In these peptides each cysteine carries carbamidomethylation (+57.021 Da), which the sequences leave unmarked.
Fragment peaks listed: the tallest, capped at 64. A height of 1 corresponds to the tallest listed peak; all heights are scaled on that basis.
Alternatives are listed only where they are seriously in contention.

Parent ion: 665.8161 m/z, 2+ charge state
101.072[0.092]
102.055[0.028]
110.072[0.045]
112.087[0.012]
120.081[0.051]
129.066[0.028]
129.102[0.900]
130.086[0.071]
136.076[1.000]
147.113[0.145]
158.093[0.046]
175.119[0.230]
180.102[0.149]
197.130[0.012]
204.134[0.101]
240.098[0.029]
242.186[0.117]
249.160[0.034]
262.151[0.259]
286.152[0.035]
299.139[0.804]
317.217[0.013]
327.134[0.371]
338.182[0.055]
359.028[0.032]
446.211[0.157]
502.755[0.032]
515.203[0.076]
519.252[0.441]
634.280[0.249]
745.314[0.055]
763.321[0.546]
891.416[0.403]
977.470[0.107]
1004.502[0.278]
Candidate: YYLKEDGAESR
Confidence in the match: high
Modifications: none
Error: -1.8 ppm
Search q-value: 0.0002
From protein: Monosaccharide-sensing protein 1 (MSSP1, Q96290)
Precursor neutral mass: 1329.618 Da
Order not shown by the fragments: G7-E9
Fragment annotation: y1 = 175.119, y2 = 262.151, y5 = 519.252, y6 = 634.280, y7 = 763.321, y8 = 891.416, y8++ = 446.211, y9 = 1004.502, y9++ = 502.755, b2 = 327.134, y1-NH3 = 158.093, y7-H2O = 745.314, a2 = 299.139, internal GA-CO = 101.072, internal GA = 129.066, internal LK = 242.186, E immonium = 102.055, R-NH3 immonium = 112.087, Y immonium = 136.076

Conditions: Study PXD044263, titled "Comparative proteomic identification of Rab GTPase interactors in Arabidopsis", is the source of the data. Species: Arabidopsis thaliana. Experimental condition: strain: Col-0; material: roots; treatment: naphthyl acetic acid; dose: 5 µM; time: 3 days after treatment (17 days growth); medium: 0.3x Murashige and Skoog, 1% sucrose, liquid; extract: anti-GFP co-immunoprecipitation of crosslinked microsomes. Cleavage enzyme: trypsin. Acquisition instrument: Q Exactive.